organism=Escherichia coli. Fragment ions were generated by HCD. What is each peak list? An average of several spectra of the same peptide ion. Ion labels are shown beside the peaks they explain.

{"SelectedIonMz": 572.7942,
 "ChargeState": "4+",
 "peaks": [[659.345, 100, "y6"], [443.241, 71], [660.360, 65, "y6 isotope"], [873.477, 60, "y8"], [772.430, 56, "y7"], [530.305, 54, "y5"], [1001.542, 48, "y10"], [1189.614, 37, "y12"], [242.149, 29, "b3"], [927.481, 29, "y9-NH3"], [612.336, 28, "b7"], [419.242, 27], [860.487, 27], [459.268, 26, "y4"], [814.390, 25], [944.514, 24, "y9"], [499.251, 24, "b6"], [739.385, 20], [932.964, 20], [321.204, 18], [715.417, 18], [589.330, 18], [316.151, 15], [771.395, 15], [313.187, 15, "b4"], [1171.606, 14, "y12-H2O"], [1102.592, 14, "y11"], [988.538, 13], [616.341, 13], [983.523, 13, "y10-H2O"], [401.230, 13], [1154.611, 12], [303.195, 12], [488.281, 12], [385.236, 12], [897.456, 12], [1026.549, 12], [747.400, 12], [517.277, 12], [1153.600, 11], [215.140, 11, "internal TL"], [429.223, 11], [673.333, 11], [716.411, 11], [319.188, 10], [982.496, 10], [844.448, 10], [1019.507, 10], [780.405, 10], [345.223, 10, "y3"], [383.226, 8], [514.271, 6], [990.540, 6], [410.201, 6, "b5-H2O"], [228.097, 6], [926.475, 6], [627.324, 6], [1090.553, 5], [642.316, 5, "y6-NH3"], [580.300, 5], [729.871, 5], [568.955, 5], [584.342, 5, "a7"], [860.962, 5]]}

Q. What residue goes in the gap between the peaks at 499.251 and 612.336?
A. The two peaks differ by 113.085; this matches leucine or isoleucine (L/I), residue mass 113.084.

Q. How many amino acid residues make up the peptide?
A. The peptide is 23 residues long.

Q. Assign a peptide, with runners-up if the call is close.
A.
  AGLADAIC(+57.02)DLVSTGATLEANGLR, high, 99%

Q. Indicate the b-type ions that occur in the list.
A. b3, b4, b6 and b7.

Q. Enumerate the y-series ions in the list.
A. y3, y4, y5, y6, y7, y8, y9, y10, y11 and y12.